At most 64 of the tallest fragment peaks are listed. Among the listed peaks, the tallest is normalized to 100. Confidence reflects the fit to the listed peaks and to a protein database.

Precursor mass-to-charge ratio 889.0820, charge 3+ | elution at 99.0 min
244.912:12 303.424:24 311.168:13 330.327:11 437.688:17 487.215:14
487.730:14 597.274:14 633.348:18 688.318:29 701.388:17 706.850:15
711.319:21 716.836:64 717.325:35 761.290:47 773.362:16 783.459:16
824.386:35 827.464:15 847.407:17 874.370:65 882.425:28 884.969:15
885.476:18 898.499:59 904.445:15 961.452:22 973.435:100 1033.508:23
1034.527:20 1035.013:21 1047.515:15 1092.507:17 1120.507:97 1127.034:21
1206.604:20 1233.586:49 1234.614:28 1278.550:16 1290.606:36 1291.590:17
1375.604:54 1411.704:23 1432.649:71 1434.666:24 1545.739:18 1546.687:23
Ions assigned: b7 2+ (437.688), b8 2+ (487.215), y5 (597.274), y12 2+ (688.318), y6 (711.319), y13 2+ (716.836), b6 (761.290), y14 2+ (773.362), y7 (824.386), b7 (874.370), y8 (961.452), b8 (973.435), a9 (1092.507), b9 (1120.507), b10 (1233.586), b11 (1290.606), y12 (1375.604), y13 (1432.649), y14 (1545.739)
Top hit: RC[+57.0215]EEEGIVFIGPTSEHLNMFGDK
P(correct): 0.90
Theoretical neutral mass: 2664.2312 Da
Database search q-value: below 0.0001
Protein match: Pyruvate carboxylase (BATR1942_05205, A0ABM5LVT0)
Position in protein: 100-122
Order not fixed by the main ion series: R1-G6, P12-E15, M19-K23

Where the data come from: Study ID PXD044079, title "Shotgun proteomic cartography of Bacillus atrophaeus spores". Species of origin: Bacillus atrophaeus ATCC 9372. Proteolysis: trypsin. Source instrument: Q Exactive HF.